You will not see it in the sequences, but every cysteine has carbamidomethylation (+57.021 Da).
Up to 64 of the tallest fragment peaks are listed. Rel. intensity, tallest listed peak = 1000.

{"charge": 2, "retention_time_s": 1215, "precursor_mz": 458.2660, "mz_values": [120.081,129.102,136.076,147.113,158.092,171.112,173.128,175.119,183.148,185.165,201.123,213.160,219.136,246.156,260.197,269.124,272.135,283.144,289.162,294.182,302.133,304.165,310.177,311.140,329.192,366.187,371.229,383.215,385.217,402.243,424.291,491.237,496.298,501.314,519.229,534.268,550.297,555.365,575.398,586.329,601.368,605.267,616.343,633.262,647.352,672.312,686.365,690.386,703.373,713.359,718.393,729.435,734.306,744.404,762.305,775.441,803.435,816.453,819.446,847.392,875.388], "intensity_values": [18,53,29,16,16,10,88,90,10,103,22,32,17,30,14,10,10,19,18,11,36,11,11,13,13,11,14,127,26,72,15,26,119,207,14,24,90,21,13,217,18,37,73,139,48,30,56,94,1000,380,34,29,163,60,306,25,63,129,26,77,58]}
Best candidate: VISDVLGGR
P(correct): 0.99
Lower-ranked matches: nothing close
Mods: none
Chemical formula: C39H70N12O13
Monoisotopic mass: 914.5185 Da
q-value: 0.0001
Taxon: Chlamydomonas reinhardtii
Observed mass: 914.517 Da
Fragment ions:
703.37 → y7
501.31 → y5
816.45 → y8
185.17 → a2
175.12 → y1
616.34 → y6
402.24 → y4
302.13 → int. SDV
213.16 → b2
385.22 → y4-NH3
289.16 → y3
158.09 → y1-NH3
272.14 → y3-NH3

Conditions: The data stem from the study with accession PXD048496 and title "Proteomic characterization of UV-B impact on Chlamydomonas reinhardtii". Source organism: Chlamydomonas reinhardtii. The study examines how UV-B exposure changes the proteome of the green alga Chlamydomonas reinhardtii, with attention to photoprotection and light-harvesting complex proteins. Cells were exposed to UV-B or kept under a UV-B-blocking filter, both under dim white light, for 16 h, in three biological replicates each. Sample details: material: cells, membrane-enriched pellet; treatment: control (UV-B blocked); time: 16 h; medium: High Salt Medium. Proteolysis: trypsin. Instrument | Q Exactive HF.